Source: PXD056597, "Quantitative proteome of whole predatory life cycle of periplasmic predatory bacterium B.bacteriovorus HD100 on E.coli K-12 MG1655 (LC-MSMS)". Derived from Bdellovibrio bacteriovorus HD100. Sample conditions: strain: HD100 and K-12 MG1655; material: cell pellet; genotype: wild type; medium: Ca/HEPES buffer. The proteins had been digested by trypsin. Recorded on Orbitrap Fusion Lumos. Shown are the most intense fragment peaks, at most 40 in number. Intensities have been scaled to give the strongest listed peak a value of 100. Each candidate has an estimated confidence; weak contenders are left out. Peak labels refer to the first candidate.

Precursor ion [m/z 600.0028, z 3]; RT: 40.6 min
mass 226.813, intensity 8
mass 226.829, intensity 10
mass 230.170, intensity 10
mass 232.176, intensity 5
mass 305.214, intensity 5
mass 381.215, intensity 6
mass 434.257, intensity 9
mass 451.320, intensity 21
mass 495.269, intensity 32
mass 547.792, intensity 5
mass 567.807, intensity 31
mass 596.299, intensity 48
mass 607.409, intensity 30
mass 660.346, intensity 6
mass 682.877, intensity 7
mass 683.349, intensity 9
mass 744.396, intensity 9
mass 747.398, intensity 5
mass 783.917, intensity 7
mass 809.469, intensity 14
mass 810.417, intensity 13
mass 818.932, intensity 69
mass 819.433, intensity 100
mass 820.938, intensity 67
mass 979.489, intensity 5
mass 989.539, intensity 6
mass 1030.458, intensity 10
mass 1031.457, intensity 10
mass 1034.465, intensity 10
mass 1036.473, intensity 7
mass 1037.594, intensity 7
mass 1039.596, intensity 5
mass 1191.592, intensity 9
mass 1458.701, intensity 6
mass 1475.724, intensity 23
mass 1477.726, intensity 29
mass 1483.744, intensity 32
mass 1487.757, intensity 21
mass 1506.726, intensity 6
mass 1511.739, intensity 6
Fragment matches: 451.320 [y1], 607.409 [y3], 809.469 [y5], 682.877 [y10(2+)], 434.257 [b1], 381.215 [b4(2+)], 989.539 [b6], 495.269 [b6(2+)], 1191.592 [b8], 596.299 [b8(2+)], 744.396 [b4-NH3], 305.214 [tag ion]
Possible peptides: {"(tmtpro)-EGNRLDSDGVK(tmtpro)": "secure, 99%"}
Mods: a TMTpro tag on the N-terminus and a TMTpro tag on K11 | Elemental formula: C63[13C]14H130N18[15N]4O26 | Precursor error: -0.7 ppm | Bond coverage: 5 of 10 | Species: Bdellovibrio bacteriovorus